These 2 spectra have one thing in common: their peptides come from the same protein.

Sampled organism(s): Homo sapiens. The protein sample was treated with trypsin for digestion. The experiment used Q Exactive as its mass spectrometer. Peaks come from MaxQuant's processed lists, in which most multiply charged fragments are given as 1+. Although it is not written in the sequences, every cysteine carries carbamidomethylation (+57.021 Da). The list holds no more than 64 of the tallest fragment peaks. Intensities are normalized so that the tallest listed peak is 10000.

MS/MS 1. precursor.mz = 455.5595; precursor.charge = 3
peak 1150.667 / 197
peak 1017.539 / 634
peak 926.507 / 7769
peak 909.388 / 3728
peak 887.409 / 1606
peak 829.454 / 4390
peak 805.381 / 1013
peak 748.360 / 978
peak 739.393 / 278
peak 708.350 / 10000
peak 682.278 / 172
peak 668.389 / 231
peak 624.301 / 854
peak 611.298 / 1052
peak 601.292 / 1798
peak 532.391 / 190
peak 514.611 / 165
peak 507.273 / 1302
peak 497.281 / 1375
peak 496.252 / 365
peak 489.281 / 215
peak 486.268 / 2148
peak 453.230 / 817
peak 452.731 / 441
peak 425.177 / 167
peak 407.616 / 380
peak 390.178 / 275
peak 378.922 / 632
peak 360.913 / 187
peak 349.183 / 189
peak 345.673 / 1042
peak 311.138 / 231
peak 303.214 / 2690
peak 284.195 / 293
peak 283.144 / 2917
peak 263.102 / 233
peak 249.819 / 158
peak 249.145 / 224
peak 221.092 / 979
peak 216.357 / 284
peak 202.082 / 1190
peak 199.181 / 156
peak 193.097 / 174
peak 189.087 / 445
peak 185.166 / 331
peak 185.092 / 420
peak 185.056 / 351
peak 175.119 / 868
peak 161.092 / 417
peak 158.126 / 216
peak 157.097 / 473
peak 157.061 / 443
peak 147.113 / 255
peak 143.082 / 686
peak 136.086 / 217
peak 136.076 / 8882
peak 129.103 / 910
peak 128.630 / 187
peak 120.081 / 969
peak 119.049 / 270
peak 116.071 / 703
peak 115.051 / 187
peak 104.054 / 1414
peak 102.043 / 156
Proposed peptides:
1. YGMSPPGSVADKR	firm, 99%
Ions assigned:
Imm-Y	136.08
y(9)+	926.51
y(8)+	829.45
y(2)+	303.21
Imm-M	104.05
y(10)++	507.27
b(2)+	221.09
y(1)+	175.12
internal SP-CO	157.10
internal SP	185.09
y(4)+	489.28
a(2)+	193.10

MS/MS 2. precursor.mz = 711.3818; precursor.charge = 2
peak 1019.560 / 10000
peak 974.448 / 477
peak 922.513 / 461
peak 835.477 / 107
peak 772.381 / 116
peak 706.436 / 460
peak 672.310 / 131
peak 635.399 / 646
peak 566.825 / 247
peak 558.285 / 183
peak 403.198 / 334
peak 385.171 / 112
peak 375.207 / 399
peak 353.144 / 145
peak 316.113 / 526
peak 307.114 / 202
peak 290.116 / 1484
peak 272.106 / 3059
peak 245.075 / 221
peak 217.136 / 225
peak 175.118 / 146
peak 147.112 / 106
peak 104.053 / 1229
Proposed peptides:
1. GTMIPSEAPLLHR	firm, 99%
Ions assigned:
y(9)+	1019.56
b(3)-H2O+	272.11
b(3)+	290.12
Imm-M	104.05
y(5)+	635.40
y(8)+	922.51
y(6)+	706.44
a(4)+	375.21
b(4)+	403.20
y(10)++	566.83
y(1)+	175.12
internal PSEA	385.17
y(7)+	835.48

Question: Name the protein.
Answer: Large ribosomal subunit protein uL24m (MRPL24, Q96A35).

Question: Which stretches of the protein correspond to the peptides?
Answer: YGMSPPGSVADKR (21-33), GTMIPSEAPLLHR (106-118).

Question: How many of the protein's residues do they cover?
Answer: Coverage: 26 of 216 residues, 12%.